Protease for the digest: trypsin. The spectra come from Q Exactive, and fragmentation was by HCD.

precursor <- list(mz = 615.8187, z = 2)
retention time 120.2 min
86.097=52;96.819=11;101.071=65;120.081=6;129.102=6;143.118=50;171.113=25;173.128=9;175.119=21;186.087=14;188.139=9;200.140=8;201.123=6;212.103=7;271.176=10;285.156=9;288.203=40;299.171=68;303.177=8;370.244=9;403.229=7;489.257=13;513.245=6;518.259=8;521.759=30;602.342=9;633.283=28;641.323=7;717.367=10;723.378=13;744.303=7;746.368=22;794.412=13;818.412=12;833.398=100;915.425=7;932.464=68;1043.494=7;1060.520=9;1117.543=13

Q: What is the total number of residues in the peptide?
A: 11 residues long.

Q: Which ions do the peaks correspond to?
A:
y1 +R: 175.119
y2 +L: 288.203
y3 +D: 403.229
y4 +D: 518.259
y5 +D: 633.283
y6 +I: 746.368
y7 +S: 833.398
y8 +V: 932.464
y9 +Q: 1060.520
y10 +G: 1117.543
b2 +LG: 171.113
b3 +Q: 299.171
y9-17: 1043.494
y9-18(2+): 521.759
a2: 143.118
a3: 271.176
int SI-28: 173.128
int GQ: 186.087
int SI: 201.123
int GQV: 285.156
imm. L/I: 86.097
imm. Q: 101.071

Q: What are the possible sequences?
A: LGQVSIDDDLR (99%)